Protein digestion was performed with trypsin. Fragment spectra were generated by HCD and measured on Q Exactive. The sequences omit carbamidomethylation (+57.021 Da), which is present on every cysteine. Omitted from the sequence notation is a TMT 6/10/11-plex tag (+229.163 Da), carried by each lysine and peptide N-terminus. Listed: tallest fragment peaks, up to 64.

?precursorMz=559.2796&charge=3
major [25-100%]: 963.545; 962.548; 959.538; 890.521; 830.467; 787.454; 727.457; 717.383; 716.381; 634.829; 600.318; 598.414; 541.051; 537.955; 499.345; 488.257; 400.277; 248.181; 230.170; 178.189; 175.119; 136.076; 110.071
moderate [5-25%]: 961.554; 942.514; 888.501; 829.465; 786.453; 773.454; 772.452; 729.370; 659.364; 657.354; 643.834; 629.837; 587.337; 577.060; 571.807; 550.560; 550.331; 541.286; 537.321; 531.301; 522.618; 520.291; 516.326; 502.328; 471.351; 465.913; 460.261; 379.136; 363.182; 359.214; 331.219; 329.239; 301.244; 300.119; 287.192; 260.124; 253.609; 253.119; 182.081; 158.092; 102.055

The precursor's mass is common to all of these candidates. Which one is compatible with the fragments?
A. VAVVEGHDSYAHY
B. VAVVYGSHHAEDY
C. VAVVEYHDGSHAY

Candidate C: VAVVEYHDGSHAY.

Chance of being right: 99%
Ions assigned: 102.055 is E immonium | 110.071 is H immonium | 136.076 is Y immonium | 182.081 is y1 | 230.170 is tag ion | 253.119 is y2 | 301.244 is a1 | 329.239 is b1 | 400.277 is b2 | 471.351 is a3 | 499.345 is b3 | 571.807 is b8²⁺ | 598.414 is b4 | 600.318 is b9²⁺ | 634.829 is b10-H2O²⁺ | 643.834 is b10²⁺ | 727.457 is b5 | 890.521 is b6